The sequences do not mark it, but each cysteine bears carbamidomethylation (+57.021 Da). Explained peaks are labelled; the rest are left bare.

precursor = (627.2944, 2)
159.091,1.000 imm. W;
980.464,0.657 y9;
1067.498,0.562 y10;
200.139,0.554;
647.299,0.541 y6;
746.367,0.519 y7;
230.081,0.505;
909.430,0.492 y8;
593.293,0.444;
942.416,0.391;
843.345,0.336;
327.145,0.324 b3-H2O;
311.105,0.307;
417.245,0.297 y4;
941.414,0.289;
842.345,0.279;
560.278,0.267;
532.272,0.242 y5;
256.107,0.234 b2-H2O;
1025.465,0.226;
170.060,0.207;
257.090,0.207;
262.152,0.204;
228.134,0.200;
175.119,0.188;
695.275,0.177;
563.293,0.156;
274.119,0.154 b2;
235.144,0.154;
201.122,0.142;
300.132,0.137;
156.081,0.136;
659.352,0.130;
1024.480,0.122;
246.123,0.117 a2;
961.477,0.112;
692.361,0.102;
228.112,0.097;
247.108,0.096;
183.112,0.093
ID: WSAYVDDGNVK [secure]
Calculated mass: 1252.5724 Da; Precursor error: +1.5 ppm; Explained intensity: 45%; Bonds covered: 7 of 10; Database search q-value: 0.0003; Measured neutral mass: 1252.574 Da; Order not shown by the fragments: G8-K11

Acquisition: The sample was obtained from Nicotiana benthamiana. Recorded for this sample: material: leaf; treatment: biotin labelling; time: 2 h; extract: streptavidin enrichment of biotinylated proteins. Digestion protease: trypsin. Fragmentation: HCD; instrument: Q Exactive.